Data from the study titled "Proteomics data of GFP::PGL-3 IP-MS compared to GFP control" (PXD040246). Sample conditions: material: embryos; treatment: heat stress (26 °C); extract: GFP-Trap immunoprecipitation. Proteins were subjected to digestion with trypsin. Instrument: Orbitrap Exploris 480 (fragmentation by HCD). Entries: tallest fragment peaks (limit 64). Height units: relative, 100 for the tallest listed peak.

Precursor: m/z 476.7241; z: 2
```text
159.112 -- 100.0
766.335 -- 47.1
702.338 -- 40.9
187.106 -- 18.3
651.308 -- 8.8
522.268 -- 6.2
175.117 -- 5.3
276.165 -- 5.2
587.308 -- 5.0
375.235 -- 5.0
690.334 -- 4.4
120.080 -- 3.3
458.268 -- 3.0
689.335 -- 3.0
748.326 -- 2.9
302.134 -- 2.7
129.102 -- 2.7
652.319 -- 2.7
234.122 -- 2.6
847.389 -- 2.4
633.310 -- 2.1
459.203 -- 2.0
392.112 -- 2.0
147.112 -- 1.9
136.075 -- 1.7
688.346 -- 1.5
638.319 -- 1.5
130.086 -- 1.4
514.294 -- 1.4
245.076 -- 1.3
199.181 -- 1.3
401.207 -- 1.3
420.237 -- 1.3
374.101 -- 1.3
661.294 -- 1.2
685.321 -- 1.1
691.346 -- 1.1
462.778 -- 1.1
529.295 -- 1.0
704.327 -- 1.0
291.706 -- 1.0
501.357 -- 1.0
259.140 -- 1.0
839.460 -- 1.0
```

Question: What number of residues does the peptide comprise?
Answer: 8 residues long.

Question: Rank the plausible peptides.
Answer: SVDEM(ox)VTR
Chance of being right: 0.99
Next best: n/a

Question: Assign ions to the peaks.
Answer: 175.117 = y1; 276.165 = y2; 375.235 = y3; 522.268 = y4; 651.308 = y5; 766.335 = y6; 187.106 = b2; 302.134 = b3; 259.140 = y2-NH3; 458.268 = y4-CH4SO; 587.308 = y5-CH4SO; 702.338 = y6-CH4SO; 748.326 = y6-H2O; 847.389 = y7-H2O; 159.112 = a2; 245.076 = internal DE; 374.101 = internal DEM(ox)-H2O; 392.112 = internal DEM(ox)

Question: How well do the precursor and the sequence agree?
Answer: Using the theoretical m/z of 476.7238, one obtains an error of +0.5 ppm.